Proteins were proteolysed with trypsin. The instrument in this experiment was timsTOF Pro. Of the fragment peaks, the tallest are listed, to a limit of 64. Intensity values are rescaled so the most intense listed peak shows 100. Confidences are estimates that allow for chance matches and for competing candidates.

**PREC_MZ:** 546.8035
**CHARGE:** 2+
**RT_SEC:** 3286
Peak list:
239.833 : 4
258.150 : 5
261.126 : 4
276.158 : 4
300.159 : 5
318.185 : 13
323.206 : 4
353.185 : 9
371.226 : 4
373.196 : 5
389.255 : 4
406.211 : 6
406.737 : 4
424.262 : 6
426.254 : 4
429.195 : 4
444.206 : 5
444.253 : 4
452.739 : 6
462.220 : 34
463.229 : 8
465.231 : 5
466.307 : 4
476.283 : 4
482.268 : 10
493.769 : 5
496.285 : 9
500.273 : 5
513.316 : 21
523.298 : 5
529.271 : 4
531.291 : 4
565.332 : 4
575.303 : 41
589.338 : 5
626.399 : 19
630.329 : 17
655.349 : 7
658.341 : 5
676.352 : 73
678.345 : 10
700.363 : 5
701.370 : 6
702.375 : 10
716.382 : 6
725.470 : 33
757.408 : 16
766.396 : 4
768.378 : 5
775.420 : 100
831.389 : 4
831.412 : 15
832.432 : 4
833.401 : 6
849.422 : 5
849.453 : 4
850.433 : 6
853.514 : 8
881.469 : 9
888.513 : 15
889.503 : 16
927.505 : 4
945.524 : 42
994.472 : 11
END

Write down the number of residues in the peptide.
Residues: 10.

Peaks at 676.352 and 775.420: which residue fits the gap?
For a gap of 99.068, the match is valine (V), with residue mass 99.068.

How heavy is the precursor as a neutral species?
Taking the proton mass 1.00728 off the m/z and then multiplying by 2 gives 1091.592 Da.

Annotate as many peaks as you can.
258.150 y2-H2O+ | 276.158 y2+ | 318.185 b3+ | 429.195 int(IGEE) | 444.206 y4-H2O+ | 462.220 y4+ | 575.303 y5+ | 658.341 y6-H2O+ | 676.352 y6+ | 757.408 y7-H2O+ | 775.420 y7+ | 888.513 y8+ | 927.505 y9-H2O+ | 945.524 y9+

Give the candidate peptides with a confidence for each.
1. FGIVTIGEEK | confident

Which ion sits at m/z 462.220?
m/z 462.220: y4+, the last 4 residues (GEEK), charge 1+.

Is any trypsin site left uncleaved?
Zero.

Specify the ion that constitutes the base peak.
Peak at m/z 775.420, assigned y7+: the last 7 residues (VTIGEEK), charge 1+.